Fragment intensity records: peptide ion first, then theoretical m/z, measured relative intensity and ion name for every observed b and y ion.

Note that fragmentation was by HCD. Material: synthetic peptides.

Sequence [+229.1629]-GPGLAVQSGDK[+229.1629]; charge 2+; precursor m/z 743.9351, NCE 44
287.192	709	b1
376.276	999	y1
384.244	60	b2
441.266	539	b3
491.303	70	y2
548.324	140	y3
554.350	689	b4
625.387	609	b5
635.356	230	y4
724.456	170	b6
763.415	100	y5
852.514	70	b7
862.483	70	y6
933.520	60	y7
939.546	30	b8
1046.604	10	y8
1103.626	10	y9
1111.594	40	b10
1200.679	30	y10

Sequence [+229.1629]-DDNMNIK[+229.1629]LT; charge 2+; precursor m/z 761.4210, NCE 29
345.197	210	b1
460.224	480	b2
574.267	100	b3
590.407	200	y3
645.350	999	b7 2+
701.892	989	b8 2+
703.492	60	y4
705.307	90	b4
817.534	90	y5
819.350	160	b5
932.435	120	b6
948.575	40	y6
1062.618	150	y7
1177.645	60	y8

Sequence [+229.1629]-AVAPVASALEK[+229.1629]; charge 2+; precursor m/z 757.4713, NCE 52
301.207	999	b1
376.276	110	y1
400.276	430	b2
471.313	220	b3
505.318	40	y2
568.366	20	b4
618.402	20	y3
667.434	30	b5
689.440	10	y4
738.471	10	b6

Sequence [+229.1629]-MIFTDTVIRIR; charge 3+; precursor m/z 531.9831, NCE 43
175.119	779	y1
279.198	30	y4 2+
288.203	230	y2
328.732	60	y5 2+
361.211	919	b1
379.256	470	y6 2+
436.769	30	y7 2+
444.304	50	y3
474.295	999	b2
487.293	50	y8 2+
557.388	100	y4
560.827	50	y9 2+
617.369	30	y10 2+
621.363	360	b3
653.873	20	b9 2+
656.457	40	y5
722.411	100	b4
757.504	100	y6
837.438	410	b5
872.531	20	y7
938.485	60	b6
973.579	60	y8
1037.554	20	b7
1120.647	50	y9

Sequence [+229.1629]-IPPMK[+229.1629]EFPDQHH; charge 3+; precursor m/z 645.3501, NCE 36
156.077	999	y1
293.136	70	y2
343.254	799	b1
421.194	50	y3
440.307	20	b2
513.333	60	b5 2+
577.854	140	b6 2+
633.274	50	y5
651.388	180	b7 2+
668.400	20	b4
747.872	20	y10 2+
757.428	320	b9 2+
780.342	10	y6
796.398	150	y11 2+
821.457	210	b10 2+
889.987	50	b11 2+

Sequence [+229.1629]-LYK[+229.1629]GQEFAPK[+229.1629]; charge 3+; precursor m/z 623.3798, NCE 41
237.168	50	y2 2+
343.254	300	b1
376.276	260	y1
432.291	60	b3 2+
460.802	30	b4 2+
473.328	999	y2
506.318	140	b2
524.831	160	b5 2+
544.366	180	y3
589.353	380	b6 2+
662.887	220	b7 2+
681.911	40	y8 2+
691.434	110	y4
698.405	130	b8 2+
763.443	110	y9 2+
820.477	90	y5
863.576	50	b3
948.535	40	y6
1005.557	110	y7
1048.656	40	b5
1177.698	90	b6
1324.767	70	b7
1395.804	40	b8

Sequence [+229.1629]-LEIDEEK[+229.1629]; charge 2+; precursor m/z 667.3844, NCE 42
343.254	629	b1
376.276	619	y1
472.297	999	b2
505.318	310	y2
585.381	180	b3
634.361	450	y3
700.408	629	b4
749.388	240	y4
829.450	180	b5
862.472	140	y5
958.493	110	b6
991.515	140	y6

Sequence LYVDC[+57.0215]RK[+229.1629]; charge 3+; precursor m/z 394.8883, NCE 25
266.692	10	y2 2+
277.155	70	b2
346.707	599	y3 2+
376.276	70	y1
404.221	120	y4 2+
453.755	999	y5 2+
535.287	819	y6 2+

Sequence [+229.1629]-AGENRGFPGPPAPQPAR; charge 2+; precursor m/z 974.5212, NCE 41
175.119	999	y1
246.156	49	y2
301.207	469	b1
343.209	419	y3
358.229	296	b2
417.235	37	y8 2+
471.267	37	y4
487.271	530	b3
529.783	62	b8 2+
558.293	333	b9 2+
568.320	358	y5
601.314	358	b4
606.820	358	b10 2+
639.357	62	y6
655.346	222	b11 2+
674.368	12	y13 2+
690.865	111	b12 2+
731.389	37	y14 2+
736.410	185	y7
739.391	49	b13 2+
757.415	148	b5
803.420	25	b14 2+
814.437	86	b6
833.463	222	y8
890.484	123	y9
961.505	111	b7
987.537	432	y10
1058.558	49	b8
1115.579	173	b9
1134.605	62	y11
1191.627	197	y12
1309.685	12	b11
1380.722	25	b12
1773.923	37	b16

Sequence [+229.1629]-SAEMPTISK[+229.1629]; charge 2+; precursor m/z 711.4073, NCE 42
317.202	360	b1
376.276	280	y1
388.239	300	b2
463.308	370	y2
517.282	999	b3
576.392	120	y3
648.322	320	b4
677.440	60	y4
745.375	30	b5
774.492	330	y5
846.423	90	b6
905.533	60	y6
959.507	20	b7
1034.575	20	y7
1105.612	20	y8

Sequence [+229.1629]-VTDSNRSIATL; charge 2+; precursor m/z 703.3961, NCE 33
132.102	40	y1
233.150	260	y2
304.187	60	y3
329.239	529	b1
430.286	90	b2
451.748	360	b6 2+
495.264	160	b7 2+
545.313	999	b3
551.806	250	b8 2+
587.325	370	b9 2+
632.345	80	b4
637.849	629	b10 2+
660.404	40	y6
746.388	50	b5
774.447	30	y7
861.479	709	y8
976.506	50	y9
1077.553	350	y10
1102.605	20	b8
1173.642	30	b9

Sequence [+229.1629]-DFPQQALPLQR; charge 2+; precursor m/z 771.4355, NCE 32
175.119	380	y1
303.178	60	y2
345.197	999	b1
416.262	20	y3
492.266	639	b2
513.314	490	y4
525.806	60	y9 2+
589.318	60	b3
599.341	40	y10 2+
626.398	130	y5
697.436	160	y6
717.377	180	b4
825.494	140	y7
845.435	240	b5
916.473	490	b6
953.553	90	y8
1029.557	589	b7
1050.605	929	y9
1126.609	10	b8
1197.674	629	y10
1239.693	60	b9
1367.752	90	b10

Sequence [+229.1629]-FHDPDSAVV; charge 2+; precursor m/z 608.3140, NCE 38
118.086	30	y1
217.155	121	y2
363.692	106	b4 2+
377.239	106	b1
421.206	787	b5 2+
464.722	772	b6 2+
500.240	227	b7 2+
514.298	227	b2
629.324	999	b3
841.404	76	b5
928.436	61	b6
999.473	76	b7